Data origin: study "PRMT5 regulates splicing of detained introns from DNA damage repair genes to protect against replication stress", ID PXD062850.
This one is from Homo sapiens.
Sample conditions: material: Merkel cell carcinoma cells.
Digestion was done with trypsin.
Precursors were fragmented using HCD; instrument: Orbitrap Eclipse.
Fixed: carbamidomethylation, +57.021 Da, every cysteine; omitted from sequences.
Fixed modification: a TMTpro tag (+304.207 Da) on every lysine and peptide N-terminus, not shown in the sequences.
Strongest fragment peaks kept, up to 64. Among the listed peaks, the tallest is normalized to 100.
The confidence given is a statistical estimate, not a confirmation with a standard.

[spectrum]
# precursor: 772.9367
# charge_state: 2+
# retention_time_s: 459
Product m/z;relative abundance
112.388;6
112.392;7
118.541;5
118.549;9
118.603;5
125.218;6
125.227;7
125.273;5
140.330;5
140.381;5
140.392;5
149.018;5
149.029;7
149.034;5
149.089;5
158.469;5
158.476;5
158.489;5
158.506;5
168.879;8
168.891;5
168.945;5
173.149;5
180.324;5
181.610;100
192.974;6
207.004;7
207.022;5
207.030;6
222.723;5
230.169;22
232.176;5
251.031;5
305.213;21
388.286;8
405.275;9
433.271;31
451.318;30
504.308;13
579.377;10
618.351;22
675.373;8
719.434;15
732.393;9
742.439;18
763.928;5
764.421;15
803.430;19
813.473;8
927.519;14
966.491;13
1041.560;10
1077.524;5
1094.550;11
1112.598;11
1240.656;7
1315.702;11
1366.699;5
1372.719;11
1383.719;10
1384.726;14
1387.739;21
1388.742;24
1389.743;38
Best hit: QANGGAYQK
Confidence: 99%
Modifications: only the fixed ones
Formula: C55[13C]14H111N15[15N]4O20
Error: -1.0 ppm
Intensity explained: 38%
Bonds covered: 8 of 8
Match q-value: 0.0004
Organism: Homo sapiens
Order taken from the database: none
What each peak is:
433.27,b1
451.32,y1
618.35,b3
305.21,tag ion
803.43,b6
742.44,y3
764.42,p-NH3 2+
927.52,y6
966.49,b7
504.31,b2
1112.60,y8
1094.55,b8
579.38,y2
1041.56,y7
732.39,b5
405.28,a1
813.47,y4
675.37,b4
763.93,p-H2O 2+
1077.52,b8-NH3